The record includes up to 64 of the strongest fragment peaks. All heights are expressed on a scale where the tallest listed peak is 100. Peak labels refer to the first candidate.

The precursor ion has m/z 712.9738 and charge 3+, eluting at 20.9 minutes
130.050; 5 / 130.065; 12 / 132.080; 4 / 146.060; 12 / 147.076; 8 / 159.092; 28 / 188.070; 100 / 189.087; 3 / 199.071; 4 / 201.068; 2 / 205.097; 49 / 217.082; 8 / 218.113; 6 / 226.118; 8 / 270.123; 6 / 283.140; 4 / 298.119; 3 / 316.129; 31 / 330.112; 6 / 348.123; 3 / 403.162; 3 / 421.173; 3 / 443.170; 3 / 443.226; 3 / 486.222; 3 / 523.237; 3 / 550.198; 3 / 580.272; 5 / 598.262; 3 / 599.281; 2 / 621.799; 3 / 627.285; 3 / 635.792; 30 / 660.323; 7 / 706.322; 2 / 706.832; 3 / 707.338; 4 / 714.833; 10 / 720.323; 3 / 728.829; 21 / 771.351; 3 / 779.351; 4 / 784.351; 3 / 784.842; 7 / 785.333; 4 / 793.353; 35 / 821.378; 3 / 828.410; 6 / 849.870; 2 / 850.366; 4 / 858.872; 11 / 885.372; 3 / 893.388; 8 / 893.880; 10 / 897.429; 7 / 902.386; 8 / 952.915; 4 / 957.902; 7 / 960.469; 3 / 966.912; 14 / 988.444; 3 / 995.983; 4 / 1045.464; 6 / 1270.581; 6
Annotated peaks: y1 (205.10), y3 (421.17), b5 (660.32), b7 (828.41), b8 (988.44), b9 (1045.46), b9(2+) (523.24), b11 (1270.58), b11(2+) (635.79), b12(2+) (728.83), b13(2+) (793.35), b14(2+) (858.87), b15(2+) (902.39), b16(2+) (966.91), y2-H2O (316.13), y3-H2O (403.16), b11-NH3(2+) (627.29), b12-NH3(2+) (720.32), b13-H2O(2+) (784.35), b13-NH3(2+) (784.84), b14-H2O(2+) (849.87), b14-NH3(2+) (850.37), b15-H2O(2+) (893.39), b15-NH3(2+) (893.88), b16-H2O(2+) (957.90), int(SE-CO) (189.09), int(SE-H2O) (199.07), int(SE) (217.08), int(PQ) (226.12), int(NPA) (283.14), int(EMS-H2O) (330.11), int(EMS) (348.12), int(NPAC(cam)) (443.17), W immonium (159.09)
Hits:
#1 KTC(cam)RNPAC(cam)GPQWEMSEW - 0.99
Modified residues: carbamidomethylation on C3 and carbamidomethylation on C8 | Molecular formula: C90H133N27O28S3 | Calculated monoisotopic mass: 2135.8976 Da | Precursor mass error: +0.9 ppm | Backbone bonds with an ion: 10 of 16 | From protein: ADAMTS-like protein 2 (Adamtsl2, Q7TSK7) | Protein positions: 684-700 | Organism: Mus musculus | Termini: one end was not made by the enzyme | Residues whose order the peaks leave open: K1-N5, P6-A7, P10-Q11

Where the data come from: Peptides were generated by digestion with chymotrypsin. These are HCD spectra acquired on Q Exactive.